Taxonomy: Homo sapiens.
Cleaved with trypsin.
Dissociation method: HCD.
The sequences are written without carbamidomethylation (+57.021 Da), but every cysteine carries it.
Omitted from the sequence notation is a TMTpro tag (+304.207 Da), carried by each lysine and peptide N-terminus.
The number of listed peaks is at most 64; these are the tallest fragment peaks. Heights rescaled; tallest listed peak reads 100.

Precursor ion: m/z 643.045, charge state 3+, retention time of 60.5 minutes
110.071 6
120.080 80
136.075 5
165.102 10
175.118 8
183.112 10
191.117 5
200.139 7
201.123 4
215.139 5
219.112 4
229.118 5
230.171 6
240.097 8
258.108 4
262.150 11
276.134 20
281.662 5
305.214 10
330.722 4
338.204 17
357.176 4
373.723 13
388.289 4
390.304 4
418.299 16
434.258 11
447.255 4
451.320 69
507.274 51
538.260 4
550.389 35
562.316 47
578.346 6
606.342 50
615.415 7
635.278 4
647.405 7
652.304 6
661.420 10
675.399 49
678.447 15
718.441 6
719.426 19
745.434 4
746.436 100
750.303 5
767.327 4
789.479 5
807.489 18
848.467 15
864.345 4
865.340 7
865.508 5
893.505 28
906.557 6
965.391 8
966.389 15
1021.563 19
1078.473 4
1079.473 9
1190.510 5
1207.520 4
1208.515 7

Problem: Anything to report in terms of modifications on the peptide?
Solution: Nope.

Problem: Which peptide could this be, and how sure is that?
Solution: EQLAFQVEQVK (prob. 99%)

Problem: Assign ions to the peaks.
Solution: 451.32: y1, 550.39: y2, 678.45: y3, 807.49: y4, 906.56: y5, 434.26: b1, 562.32: b2, 675.40: b3, 746.44: b4, 893.51: b5, 1021.56: b6, 661.42: y3-NH3, 789.48: y4-H2O, 647.41: a3, 718.44: a4, 865.51: a5, 191.12: int(AF-CO), 201.12: int(VE-CO), 219.11: int(AF), 229.12: int(VE), 240.10: int(EQ-H2O), 258.11: int(EQ), 276.13: int(FQ), 357.18: int(QVE), 120.08: imm(F), 305.21: tag ion

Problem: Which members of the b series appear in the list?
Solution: b1, b2, b3, b4, b5 and b6.

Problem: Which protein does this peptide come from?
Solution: Huntingtin-interacting protein 1-related protein (HIP1R, O75146), residues 490 to 500.

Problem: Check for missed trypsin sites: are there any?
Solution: Zero missed sites.

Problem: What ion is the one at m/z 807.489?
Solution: The peak at m/z 807.489 is y4: the last 4 residues (EQVK), charge 1+.